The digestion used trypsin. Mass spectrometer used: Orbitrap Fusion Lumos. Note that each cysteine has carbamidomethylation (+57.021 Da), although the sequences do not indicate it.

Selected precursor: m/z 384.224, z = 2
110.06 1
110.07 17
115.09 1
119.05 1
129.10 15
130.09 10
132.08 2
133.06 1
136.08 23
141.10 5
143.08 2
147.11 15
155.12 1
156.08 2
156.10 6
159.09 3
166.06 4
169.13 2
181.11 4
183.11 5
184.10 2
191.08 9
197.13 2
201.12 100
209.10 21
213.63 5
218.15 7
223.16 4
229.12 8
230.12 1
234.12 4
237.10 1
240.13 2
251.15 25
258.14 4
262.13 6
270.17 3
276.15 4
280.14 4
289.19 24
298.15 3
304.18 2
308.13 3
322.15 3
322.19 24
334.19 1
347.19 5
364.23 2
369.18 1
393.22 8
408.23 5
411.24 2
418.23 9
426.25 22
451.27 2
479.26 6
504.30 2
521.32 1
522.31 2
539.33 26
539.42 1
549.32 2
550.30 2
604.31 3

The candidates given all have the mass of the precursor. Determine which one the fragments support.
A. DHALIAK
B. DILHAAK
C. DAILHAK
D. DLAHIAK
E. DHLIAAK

The peptide is DILHAAK (B). Ion types: b and y; matched: 3 for A, 11 for B, 3 for C, 6 for D and 6 for E.

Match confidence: very likely, 95%
Labelled peaks:
- H immonium, 110.07
- AA-CO internal, 115.09
- y1-H2O, 129.10
- y1-NH3, 130.09
- AA internal, 143.08
- y1, 147.11
- HA-CO internal, 181.11
- a2, 201.12
- HA internal, 209.10
- y4 2+, 213.63
- y2, 218.15
- LH-CO internal, 223.16
- b2, 229.12
- b4 2+, 240.13
- LH internal, 251.15
- y5 2+, 270.17
- HAA internal, 280.14
- y3, 289.19
- LHA internal, 322.19
- ILH internal, 364.23
- LHAA internal, 393.22
- y4-H2O, 408.23
- y4, 426.25
- a4, 451.27
- b4, 479.26
- y5-NH3, 522.31
- y5, 539.33
- b5, 550.30